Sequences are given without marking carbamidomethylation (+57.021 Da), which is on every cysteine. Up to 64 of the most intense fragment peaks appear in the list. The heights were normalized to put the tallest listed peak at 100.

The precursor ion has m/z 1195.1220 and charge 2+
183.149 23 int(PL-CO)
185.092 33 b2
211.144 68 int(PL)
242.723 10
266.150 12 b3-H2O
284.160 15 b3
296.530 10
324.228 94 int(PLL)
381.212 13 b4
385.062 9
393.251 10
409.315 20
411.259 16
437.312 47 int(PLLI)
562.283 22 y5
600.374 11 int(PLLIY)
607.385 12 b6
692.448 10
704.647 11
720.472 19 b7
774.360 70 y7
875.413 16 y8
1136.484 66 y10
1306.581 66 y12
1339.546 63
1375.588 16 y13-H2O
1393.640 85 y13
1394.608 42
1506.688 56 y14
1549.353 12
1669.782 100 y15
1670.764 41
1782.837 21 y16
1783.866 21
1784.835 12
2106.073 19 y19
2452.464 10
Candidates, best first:
1. SPVPLLIYLSGLTCTPDNATEK (prob. 0.99)
Elemental formula: C106H173N25O35S; Theoretical neutral mass: 2388.2247 Da; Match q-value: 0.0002; Measured neutral mass: 2388.229 Da; Order not fixed by the main ion series: S1-P2, G11-L12, T13-C14, P16-D17, N18-K22

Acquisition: This sample is of Verticillium dahliae JR2 origin. Proteins were subjected to digestion with trypsin. The experiment used Q Exactive HF as its mass spectrometer. Processing: isotope clusters collapsed and converted to charge 1; other peaks left as measured.